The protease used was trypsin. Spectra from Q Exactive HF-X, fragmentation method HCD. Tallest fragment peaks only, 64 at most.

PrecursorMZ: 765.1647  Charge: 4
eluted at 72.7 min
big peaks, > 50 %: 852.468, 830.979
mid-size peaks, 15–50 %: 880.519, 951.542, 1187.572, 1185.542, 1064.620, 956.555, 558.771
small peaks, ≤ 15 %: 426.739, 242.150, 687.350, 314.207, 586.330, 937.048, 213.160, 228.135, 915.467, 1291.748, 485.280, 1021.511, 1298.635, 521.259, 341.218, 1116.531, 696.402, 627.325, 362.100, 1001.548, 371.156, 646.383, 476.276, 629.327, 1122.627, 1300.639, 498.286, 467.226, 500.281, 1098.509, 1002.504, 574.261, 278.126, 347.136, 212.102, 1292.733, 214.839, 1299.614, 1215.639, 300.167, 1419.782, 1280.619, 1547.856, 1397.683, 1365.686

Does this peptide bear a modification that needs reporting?
Nope.

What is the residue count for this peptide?
Peptide length = 27 residues.

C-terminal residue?
Arginine (R)

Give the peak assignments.
y4: 498.286
y5 +E: 627.325
y7 +PK: 852.468
y7^2+: 426.739
y8 +V: 951.542
y8^2+: 476.276
y9 +L: 1064.620
y11 +NL: 1291.748
y11^2+: 646.383
y12 +Q: 1419.782
y13 +Q: 1547.856
y14^2+ +I: 830.979
y15^2+ +V: 880.519
y16^2+ +L: 937.048
y24^3+: 915.467
b3 +TVI: 314.207
b4 +W: 500.281
b5 +E: 629.327
b11: 1185.542
b12 +L: 1298.635
b13 +V: 1397.683
b12-18: 1280.619
internal-VI: 213.160
internal-NL: 228.135
internal-IQ: 242.150
internal-VIQ: 341.218
internal-EGPS: 371.156

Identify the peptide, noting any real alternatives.
1) TVIWEEGPSGELVIQQNLLVPKESHVR 99%